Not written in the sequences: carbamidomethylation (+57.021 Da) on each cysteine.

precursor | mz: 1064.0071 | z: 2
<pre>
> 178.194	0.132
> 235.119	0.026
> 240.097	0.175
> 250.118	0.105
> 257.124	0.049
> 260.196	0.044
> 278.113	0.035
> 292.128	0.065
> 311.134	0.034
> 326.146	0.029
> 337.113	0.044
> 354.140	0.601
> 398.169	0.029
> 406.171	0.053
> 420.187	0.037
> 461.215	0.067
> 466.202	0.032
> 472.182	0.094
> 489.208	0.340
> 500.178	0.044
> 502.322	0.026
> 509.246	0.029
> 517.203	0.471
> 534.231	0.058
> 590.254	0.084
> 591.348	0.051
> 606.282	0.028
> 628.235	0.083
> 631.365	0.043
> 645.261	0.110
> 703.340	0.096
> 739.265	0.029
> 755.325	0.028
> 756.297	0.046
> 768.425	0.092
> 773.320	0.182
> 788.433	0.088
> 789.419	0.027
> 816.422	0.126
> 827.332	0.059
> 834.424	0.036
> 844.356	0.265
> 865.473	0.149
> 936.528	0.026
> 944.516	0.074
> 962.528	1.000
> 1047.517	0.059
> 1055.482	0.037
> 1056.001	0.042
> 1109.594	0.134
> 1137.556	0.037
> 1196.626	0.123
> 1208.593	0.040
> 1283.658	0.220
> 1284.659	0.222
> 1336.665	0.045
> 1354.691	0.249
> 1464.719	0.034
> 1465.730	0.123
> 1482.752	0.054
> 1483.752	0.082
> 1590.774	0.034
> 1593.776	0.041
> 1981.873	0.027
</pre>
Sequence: [Gln->pyro-Glu]-QQNYQQASSFPPHEELLK
Assignment confidence: high
Mods: cyclisation to pyroglutamate on the N-terminus
Elemental formula: C95H139N25O31
Theoretical neutral mass: 2126.0069 Da
Precursor mass error: -3.4 ppm
Cleavages seen: 14 of 17
Identified fragments:
internal PH	235.119
b2	240.097
internal NY-28	250.118
internal QQ	257.124
y2	260.196
internal NY	278.113
internal YQ	292.128
a3	326.146
b3-17	337.113
b3	354.140
internal QNY	406.171
internal YQQ	420.187
internal PPHE	461.215
a4	489.208
b4-17	500.178
y4	502.322
b4	517.203
internal QNYQ	534.231
internal PPHEE	590.254
internal PHEEL	606.282
b5-17	628.235
y5	631.365
b5	645.261
internal PPHEEL	703.340
b6-17	756.297
y6	768.425
b6	773.320
b7-17	827.332
b7	844.356
y7	865.473
y8-18	944.516
y8	962.528
y9	1109.594
y10	1196.626
y11	1283.658
y11 13C	1284.659
y12	1354.691
y13-17	1465.730
y13	1482.752
y13 13C	1483.752
y14-17	1593.776

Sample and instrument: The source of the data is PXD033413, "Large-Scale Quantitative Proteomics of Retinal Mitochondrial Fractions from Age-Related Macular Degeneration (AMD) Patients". Organism(s): Homo sapiens. The sample: material: retinal pigment epithelium, organelle-enriched fraction; clinical group: early AMD (Minnesota Grading System stage 2). Digestion: trypsin. Instrument of acquisition: Orbitrap Fusion Lumos.